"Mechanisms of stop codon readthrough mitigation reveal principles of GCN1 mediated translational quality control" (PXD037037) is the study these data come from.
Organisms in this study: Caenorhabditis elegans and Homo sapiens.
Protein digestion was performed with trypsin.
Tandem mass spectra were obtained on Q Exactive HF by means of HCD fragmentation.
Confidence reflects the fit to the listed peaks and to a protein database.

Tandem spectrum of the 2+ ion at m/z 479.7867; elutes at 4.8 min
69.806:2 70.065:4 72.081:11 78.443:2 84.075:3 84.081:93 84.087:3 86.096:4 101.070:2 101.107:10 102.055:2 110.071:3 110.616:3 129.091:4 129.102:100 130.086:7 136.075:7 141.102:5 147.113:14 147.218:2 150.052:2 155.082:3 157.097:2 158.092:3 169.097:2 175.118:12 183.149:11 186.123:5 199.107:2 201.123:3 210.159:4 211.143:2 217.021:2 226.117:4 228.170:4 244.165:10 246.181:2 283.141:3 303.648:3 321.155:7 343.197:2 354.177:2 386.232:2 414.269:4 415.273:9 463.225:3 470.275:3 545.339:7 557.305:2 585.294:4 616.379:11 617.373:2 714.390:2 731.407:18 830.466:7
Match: KVDAGGK(cam)VK [uncertain]
Measured neutral mass: 957.559 Da
Peaks accounted for:
69.806 2 ?
70.065 4 ?
72.081 11 Imm-V
78.443 2 ?
84.075 3 ?
84.081 93 Imm-K-NH3
84.087 3 ?
86.096 4 ?
101.070 2 ?
101.107 10 a1
102.055 2 ?
110.071 3 ?
110.616 3 ?
129.091 4 ?
129.102 100 y1-H2O
130.086 7 y1-NH3
136.075 7 ?
141.102 5 ?
147.113 14 y1
147.218 2 ?
150.052 2 ?
155.082 3 ?
157.097 2 ?
158.092 3 ?
169.097 2 ?
175.118 12 ?
183.149 11 ?
186.123 5 ?
199.107 2 b4-NH3++
201.123 3 ?
210.159 4 b2-H2O
211.143 2 b2-NH3
217.021 2 ?
226.117 4 ?
228.170 4 b2
244.165 10 ?
246.181 2 y2
283.141 3 ?
303.648 3 ?
321.155 7 ?
343.197 2 b3
354.177 2 ?
386.232 2 ?
414.269 4 y3-NH3
415.273 9 ?
463.225 3 ?
470.275 3 ?
545.339 7 y5
557.305 2 ?
585.294 4 ?
616.379 11 y6
617.373 2 ?
714.390 2 ?
731.407 18 y7
830.466 7 y8